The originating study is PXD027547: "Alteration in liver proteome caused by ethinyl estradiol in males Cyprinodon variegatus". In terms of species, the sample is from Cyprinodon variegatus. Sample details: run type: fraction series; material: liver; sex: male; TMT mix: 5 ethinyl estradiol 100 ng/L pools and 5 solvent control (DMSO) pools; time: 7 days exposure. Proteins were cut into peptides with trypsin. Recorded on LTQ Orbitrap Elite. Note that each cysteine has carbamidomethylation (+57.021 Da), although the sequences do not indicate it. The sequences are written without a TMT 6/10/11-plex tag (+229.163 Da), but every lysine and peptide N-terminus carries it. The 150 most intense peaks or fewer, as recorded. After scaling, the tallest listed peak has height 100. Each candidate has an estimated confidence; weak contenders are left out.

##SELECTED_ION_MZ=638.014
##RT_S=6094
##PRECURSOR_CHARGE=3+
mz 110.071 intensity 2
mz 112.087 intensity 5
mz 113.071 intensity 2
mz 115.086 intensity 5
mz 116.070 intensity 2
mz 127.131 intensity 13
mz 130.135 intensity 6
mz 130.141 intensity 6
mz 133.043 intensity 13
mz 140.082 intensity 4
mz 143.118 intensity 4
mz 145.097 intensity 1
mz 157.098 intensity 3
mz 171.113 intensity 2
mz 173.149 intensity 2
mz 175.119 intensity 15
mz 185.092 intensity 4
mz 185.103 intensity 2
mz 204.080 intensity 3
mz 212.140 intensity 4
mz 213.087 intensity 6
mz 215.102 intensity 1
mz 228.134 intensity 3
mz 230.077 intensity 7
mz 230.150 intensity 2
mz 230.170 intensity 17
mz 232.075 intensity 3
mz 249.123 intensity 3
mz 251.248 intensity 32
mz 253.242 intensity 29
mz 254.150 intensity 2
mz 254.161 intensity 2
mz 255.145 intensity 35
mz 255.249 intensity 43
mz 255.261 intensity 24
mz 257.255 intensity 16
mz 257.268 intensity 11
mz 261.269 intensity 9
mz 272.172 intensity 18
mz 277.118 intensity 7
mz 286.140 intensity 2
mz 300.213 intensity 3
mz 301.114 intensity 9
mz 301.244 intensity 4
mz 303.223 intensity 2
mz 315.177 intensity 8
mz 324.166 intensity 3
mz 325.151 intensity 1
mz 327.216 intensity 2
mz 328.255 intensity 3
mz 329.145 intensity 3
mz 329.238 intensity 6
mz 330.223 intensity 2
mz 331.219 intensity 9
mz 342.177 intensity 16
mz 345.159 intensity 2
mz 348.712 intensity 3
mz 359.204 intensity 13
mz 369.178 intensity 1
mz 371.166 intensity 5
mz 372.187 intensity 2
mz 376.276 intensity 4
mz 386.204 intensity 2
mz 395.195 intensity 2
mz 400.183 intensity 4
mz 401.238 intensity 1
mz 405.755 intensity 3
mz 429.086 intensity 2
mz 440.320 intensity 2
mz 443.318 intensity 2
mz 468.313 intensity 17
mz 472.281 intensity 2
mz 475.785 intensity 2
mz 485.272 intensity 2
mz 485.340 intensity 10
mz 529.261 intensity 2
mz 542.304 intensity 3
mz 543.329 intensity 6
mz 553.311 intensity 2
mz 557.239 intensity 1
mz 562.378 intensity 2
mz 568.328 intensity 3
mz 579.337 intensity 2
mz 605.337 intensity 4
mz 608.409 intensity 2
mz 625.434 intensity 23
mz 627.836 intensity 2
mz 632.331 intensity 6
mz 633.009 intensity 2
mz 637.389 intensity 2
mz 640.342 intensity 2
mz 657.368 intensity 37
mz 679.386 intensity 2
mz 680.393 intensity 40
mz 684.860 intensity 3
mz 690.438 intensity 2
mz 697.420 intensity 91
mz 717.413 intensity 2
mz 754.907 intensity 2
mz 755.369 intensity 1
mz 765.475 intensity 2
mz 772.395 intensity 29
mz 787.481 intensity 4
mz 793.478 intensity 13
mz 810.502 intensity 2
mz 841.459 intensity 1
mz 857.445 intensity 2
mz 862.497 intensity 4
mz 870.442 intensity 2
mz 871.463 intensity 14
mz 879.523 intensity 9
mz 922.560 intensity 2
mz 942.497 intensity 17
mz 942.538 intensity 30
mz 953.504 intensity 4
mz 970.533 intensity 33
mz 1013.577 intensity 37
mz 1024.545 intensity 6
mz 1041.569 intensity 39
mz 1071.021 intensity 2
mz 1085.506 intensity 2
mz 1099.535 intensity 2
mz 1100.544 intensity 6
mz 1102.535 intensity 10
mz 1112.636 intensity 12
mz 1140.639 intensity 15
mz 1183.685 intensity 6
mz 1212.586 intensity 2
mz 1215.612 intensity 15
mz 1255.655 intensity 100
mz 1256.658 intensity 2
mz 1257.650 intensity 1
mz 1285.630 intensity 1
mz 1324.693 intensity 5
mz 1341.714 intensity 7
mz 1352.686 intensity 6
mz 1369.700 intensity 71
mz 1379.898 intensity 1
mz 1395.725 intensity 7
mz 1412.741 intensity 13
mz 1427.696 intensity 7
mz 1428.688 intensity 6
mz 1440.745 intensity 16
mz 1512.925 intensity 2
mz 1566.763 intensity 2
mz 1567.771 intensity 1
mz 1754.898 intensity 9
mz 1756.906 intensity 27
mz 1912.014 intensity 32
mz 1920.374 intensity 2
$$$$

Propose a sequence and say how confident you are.
VRPDLCAVDNAISPR - secure

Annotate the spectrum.
mz,ion
175.119,y1
272.172,y2
359.204,y3
543.329,y5
657.368,y6
772.395,y7
871.463,y8
942.497,y9
1102.535,y10
1215.612,y11
1427.696,y13
329.238,b1
485.340,b2
697.420,b4
810.502,b5
405.755,b5++
970.533,b6
1041.569,b7
1140.639,b8
1255.655,b9
1369.700,b10
1440.745,b11
254.161,y2-H2O
255.145,y2-NH3
342.177,y3-NH3
228.134,y4-NH3++
640.342,y6-NH3
755.369,y7-NH3
1085.506,y10-NH3
1566.763,y14-NH3
468.313,b2-NH3
680.393,b4-NH3
793.478,b5-NH3
953.504,b6-NH3
1024.545,b7-NH3
1352.686,b10-NH3
301.244,a1
942.538,a6
1013.577,a7
1341.714,a10
1912.014,precursor
143.118,int. AV-CO
157.098,int. SP-CO
171.113,int. AV
185.092,int. SP
204.080,int. CA-CO
213.087,int. PD
215.102,int. VD
230.077,int. DN
232.075,int. CA
286.140,int. AVD
301.114,int. DNA
329.145,int. VDN
345.159,int. LCA
386.204,int. NAIS
400.183,int. AVDN
557.239,int. PDLCA
112.087,imm(R-NH3)
133.043,imm(C(cam))
230.170,intact tag
127.131,reporter
130.135,reporter
130.141,reporter
1256.658,b9 isotope
1428.688,y13 isotope
1567.771,y14-NH3 isotope

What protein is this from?
2-amino-3-carboxymuconate-6-semialdehyde decarboxylase (A0A3Q2EHB3), residues 242 to 256 (shared; other genes: 1).

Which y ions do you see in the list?
y1, y2, y3, y5, y6, y7, y8, y9, y10, y11 and y13.

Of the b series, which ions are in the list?
b1, b2, b4, b5, b6, b7, b8, b9, b10 and b11.

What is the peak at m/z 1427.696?
Peak at m/z 1427.696, assigned y13: the last 13 residues (PDLCAVDNAISPR), charge 1+.